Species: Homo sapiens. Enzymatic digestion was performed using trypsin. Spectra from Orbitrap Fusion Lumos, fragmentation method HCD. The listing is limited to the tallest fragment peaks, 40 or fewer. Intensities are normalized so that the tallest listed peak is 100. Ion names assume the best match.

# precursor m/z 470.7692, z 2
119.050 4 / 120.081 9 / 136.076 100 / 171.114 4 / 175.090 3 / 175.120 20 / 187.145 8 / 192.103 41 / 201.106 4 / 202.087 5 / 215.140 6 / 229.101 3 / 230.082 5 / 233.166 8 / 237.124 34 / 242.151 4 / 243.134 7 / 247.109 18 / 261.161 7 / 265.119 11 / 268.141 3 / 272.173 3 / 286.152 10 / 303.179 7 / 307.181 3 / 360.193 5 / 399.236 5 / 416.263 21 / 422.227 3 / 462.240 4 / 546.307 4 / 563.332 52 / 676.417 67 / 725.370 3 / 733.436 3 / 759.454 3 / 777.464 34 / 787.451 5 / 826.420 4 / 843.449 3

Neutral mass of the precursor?
The m/z less the proton mass (1.00728), all multiplied by 2, is 939.524 Da.

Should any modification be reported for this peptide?
No, none.

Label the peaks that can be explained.
175.120 is y1 +R, 303.179 is y2 +Q, 416.263 is y3 +L, 563.332 is y4 +F, 676.417 is y5 +L, 777.464 is y6 +T, 265.119 is b2 +YT, 286.152 is y2-NH3, 399.236 is y3-NH3, 546.307 is y4-NH3, 759.454 is y6-H2O, 247.109 is b2-H2O, 360.193 is b3-H2O, 237.124 is a2, 187.145 is internal-TL-CO, 215.140 is internal-TL, 233.166 is internal-LF-CO, 242.151 is internal-LQ, 261.161 is internal-LF, 120.081 is immonium F, 136.076 is immonium Y

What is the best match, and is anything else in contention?
YTLFLQR [very high]

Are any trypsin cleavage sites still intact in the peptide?
Zero missed sites.